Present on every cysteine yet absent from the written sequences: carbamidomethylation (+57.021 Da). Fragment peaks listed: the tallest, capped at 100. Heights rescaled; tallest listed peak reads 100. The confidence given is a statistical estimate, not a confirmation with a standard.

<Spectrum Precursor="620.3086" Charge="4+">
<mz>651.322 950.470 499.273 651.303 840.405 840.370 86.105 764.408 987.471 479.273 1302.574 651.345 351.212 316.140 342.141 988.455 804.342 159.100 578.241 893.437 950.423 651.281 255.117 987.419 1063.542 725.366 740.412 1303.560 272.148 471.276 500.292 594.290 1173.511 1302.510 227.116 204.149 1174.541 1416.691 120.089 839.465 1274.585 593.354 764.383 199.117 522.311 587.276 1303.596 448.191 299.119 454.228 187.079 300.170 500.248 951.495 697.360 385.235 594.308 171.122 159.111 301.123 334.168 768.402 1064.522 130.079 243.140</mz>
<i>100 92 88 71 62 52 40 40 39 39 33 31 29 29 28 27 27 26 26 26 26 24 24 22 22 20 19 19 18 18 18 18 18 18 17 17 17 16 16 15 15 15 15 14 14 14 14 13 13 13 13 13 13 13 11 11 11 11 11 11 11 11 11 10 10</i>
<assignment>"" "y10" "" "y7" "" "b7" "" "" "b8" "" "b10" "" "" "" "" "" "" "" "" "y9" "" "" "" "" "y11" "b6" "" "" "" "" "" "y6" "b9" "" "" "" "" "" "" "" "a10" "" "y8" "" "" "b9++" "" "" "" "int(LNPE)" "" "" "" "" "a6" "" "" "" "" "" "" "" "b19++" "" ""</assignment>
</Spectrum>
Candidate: RDLNPEDFWEIIGELGDGAFGK
Confidence: near certain, 99%
Formula: C112H164N28O36; Calculated mass: 2477.1863 Da; Error: +7.7 ppm; Bond coverage: 12 of 21; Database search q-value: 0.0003; Stretches of unproven order: R1-E6, D17-A19, F20-K22

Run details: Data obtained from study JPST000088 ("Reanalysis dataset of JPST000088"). The biological material was derived from Homo sapiens. The peptides result from digestion with trypsin. MS instrument: TripleTOF 5600.